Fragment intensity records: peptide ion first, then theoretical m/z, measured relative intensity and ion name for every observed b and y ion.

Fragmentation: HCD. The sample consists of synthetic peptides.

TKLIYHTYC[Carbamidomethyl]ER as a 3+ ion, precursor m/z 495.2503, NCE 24
175.119 13 y1
230.150 158 b2
304.162 4 y2
314.131 3 y4++
343.234 44 b3
364.655 15 y5++
378.724 46 b6++
429.248 27 b7++
433.185 77 y6++
456.318 13 b4
464.192 28 y3
510.779 4 b8++
514.716 152 y7++
571.258 175 y8++
590.795 3 b9++
619.381 13 b5
627.255 77 y4
627.800 999 y9++
655.316 7 b10++
691.848 50 y10++
728.303 125 y5
756.440 11 b6
865.362 32 y6
1028.425 29 y7
1141.510 2 y8

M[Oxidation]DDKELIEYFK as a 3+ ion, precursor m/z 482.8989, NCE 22
147.113 239 y1
229.126 9 y3++
263.070 36 b2
293.647 29 y4++
294.181 68 y2
318.121 43 b5++
350.189 195 y5++
374.663 206 b6++
378.097 20 b3
406.731 39 y6++
431.205 96 b7++
457.245 263 y3
495.726 62 b8++
506.192 23 b4
535.300 20 y8++
577.258 19 b9++
586.287 999 y4
592.814 124 y9++
635.234 231 b5
650.327 215 y10++
699.371 411 y5
748.318 539 b6
812.455 39 y6
861.402 64 b7
941.498 14 y7
990.445 22 b8
1153.508 10 b9

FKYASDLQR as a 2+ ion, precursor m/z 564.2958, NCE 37
175.119 116 y1
276.171 132 b2
303.178 22 y2
416.262 249 y3
439.234 83 b3
490.762 51 y8++
510.271 10 b4
531.289 36 y4
618.321 141 y5
689.358 400 y6
852.421 999 y7
980.516 25 y8

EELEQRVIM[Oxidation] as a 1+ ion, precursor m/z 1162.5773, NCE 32
166.053 125 y1
372.177 133 b3
662.365 493 y5
785.379 539 b6
884.447 325 b7
997.531 999 b8

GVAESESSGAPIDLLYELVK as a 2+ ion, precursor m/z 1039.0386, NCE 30
147.113 338 y1
228.134 374 b3
246.181 358 y2
357.177 568 b4
359.265 269 y3
488.308 748 y4
651.371 999 y5
764.455 629 y6
877.539 464 y7
1313.622 178 b14
1426.706 193 b15

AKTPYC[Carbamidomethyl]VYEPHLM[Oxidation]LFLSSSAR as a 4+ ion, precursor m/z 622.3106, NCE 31
175.119 109 y1
200.139 176 b2
210.614 13 y4++
246.156 38 y2
254.130 24 y5++
281.155 11 b5++
301.187 114 b3
310.672 27 y6++
333.188 155 y3
361.171 122 b6++
398.240 45 b4
410.705 40 b7++
420.220 325 y4
492.236 24 b8++
507.252 999 y5
536.251 19 b13+++
556.280 40 y14+++
561.303 87 b5
589.303 17 y15+++
620.336 485 y6
639.337 107 y11++
673.814 27 b11++
687.864 606 y12++
721.334 121 b6
730.356 63 b12++
752.385 55 y13++
767.405 103 y7
803.873 305 b13++
820.402 89 b7
833.917 291 y14++
860.415 282 b14++
880.489 37 y8
883.451 116 y15++
933.950 88 b15++
990.492 20 b16++
1027.524 55 y9
1112.508 55 b9
1140.608 40 y10
1374.720 19 y12

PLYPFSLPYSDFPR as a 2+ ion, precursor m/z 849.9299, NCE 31
175.119 24 y1
211.144 999 b2
272.172 48 y2
374.207 266 b3
419.240 242 y3
441.211 15 y7++
471.260 28 b4
497.753 4 y8++
534.267 13 y4
618.329 22 b5
621.299 27 y5
663.330 80 y11++
705.361 22 b6
744.862 68 y12++
784.362 28 y6
818.445 24 b7
881.415 778 y7
994.499 124 y8
1081.531 199 y9
1228.600 118 y10
1325.652 878 y11
1488.716 87 y12

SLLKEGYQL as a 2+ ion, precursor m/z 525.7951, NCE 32
132.102 503 y1
201.123 999 b2
260.160 123 y2
314.207 116 b3
423.224 37 y3
571.345 113 b5
609.288 70 y5
628.366 194 b6
737.383 557 y6
791.430 386 b7
850.467 988 y7
919.488 163 b8

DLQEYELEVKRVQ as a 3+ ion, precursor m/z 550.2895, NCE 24
147.076 11 y1
229.118 231 b2
246.145 31 y2
265.674 2 y4++
315.208 16 y5++
357.177 75 b3
379.730 18 y6++
402.246 16 y3
436.272 50 y7++
486.219 31 b4
500.793 68 y8++
530.341 14 y4
582.325 276 y9++
629.409 12 y5
646.846 700 y10++
649.283 4 b5
702.362 394 b11++
710.875 999 y11++
751.896 3 b12++
758.452 12 y6
767.417 4 y12++
778.325 2 b6
871.536 8 y7
891.409 3 b7
1000.579 2 y8
1163.642 4 y9

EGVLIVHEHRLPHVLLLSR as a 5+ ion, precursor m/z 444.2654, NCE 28
175.119 167 y1
187.071 46 b2
188.121 33 y3++
244.663 38 y4++
262.151 193 y2
286.140 85 b3
301.205 27 y5++
375.235 866 y3
399.224 63 b4
447.614 172 y11+++
467.795 35 y8++
488.319 999 y4
490.628 79 y12+++
506.616 196 b13+++
512.308 34 b5
536.314 729 y13+++
539.639 65 b14+++
569.337 726 y14+++
601.403 644 y5
607.032 607 y15+++
642.365 32 b11++
644.727 122 y16+++
670.917 148 y11++
700.472 83 y6
735.439 105 y12++
759.420 231 b13++
803.968 51 y13++
808.955 32 b14++
853.502 31 y14++

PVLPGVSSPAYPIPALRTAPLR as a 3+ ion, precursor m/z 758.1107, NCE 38
175.119 230 y1
197.128 999 b2
288.203 17 y2
310.213 144 b3
385.256 32 y3
456.293 26 y4
464.287 18 b5
497.811 45 y9++
557.341 41 y5
563.355 12 b6
602.880 153 y11++
684.411 83 y12++
719.930 49 y13++
768.456 450 y14++
811.972 141 y15++
855.489 374 y16++
905.023 77 y17++
905.509 64 b10
933.533 166 y18++
982.060 669 y19++
994.616 43 y9
1038.602 57 y20++
1204.752 70 y11
1367.816 13 y12
1438.853 14 y13
1535.906 21 y14

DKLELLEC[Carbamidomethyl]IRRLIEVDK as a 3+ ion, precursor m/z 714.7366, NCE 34
147.113 142 y1
244.129 264 b2
262.140 54 y2
357.213 162 b3
361.208 30 y3
486.256 80 b4
490.251 15 y4
599.340 21 b5
603.335 15 y5
651.372 67 y10++
715.893 49 y11++
772.435 131 y12++
828.977 326 y13++
891.501 39 b14++
893.498 698 y14++
941.035 88 b15++
950.040 999 y15++
998.548 127 b16++

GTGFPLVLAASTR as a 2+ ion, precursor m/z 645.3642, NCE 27
159.076 65 b2
175.119 10 y1
216.098 45 b3
276.167 14 y2
309.682 1 y6++
359.216 3 y7++
363.166 186 b4
415.758 2 y8++
434.236 99 y4
460.219 24 b5
464.285 771 y9++
505.273 177 y5
537.819 66 y10++
566.330 4 y11++
573.303 32 b6
616.854 1 y12++
618.357 266 y6
672.372 29 b7
717.425 155 y7
785.456 8 b8
830.509 66 y8
856.493 5 b9
927.562 999 y9
1074.631 8 y10
1131.652 31 y11